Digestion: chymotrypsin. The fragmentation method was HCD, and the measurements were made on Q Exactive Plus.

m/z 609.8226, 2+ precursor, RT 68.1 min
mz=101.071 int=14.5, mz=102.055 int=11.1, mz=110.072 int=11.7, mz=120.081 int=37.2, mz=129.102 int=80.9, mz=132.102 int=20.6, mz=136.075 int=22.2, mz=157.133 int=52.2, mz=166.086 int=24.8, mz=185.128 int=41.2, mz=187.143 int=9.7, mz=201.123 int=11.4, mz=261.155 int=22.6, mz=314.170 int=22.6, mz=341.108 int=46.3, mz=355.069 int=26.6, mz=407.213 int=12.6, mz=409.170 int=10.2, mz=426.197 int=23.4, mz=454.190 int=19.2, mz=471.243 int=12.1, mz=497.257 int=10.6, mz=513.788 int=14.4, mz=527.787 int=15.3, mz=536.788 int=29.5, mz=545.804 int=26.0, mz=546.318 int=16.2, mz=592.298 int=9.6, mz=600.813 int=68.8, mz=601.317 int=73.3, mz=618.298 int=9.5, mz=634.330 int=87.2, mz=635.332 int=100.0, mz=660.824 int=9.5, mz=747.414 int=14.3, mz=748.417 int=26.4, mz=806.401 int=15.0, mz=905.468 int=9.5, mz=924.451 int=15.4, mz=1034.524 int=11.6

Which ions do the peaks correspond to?
  261.155 y(2)
  546.318 y(5)
  806.401 y(7)
  905.468 y(8)
  1034.524 y(9)
  185.128 b(2)
  314.170 b(3)
  157.133 a(2)
  600.813 precursor-H2O++
  601.317 precursor-NH3++
  102.055 immonium E

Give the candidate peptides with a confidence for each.
  ALEVMESVVKN, 0.99

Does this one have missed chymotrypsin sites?
The count is 1, after L2.

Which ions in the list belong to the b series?
b2 and b3.

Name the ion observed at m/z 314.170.
The peak at m/z 314.170 comes from b(3), that is, the first 3 residues (ALE), charge 1+.

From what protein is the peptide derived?
Hepatocyte growth factor-regulated tyrosine kinase substrate (HGS, O14964), residues 64 to 74.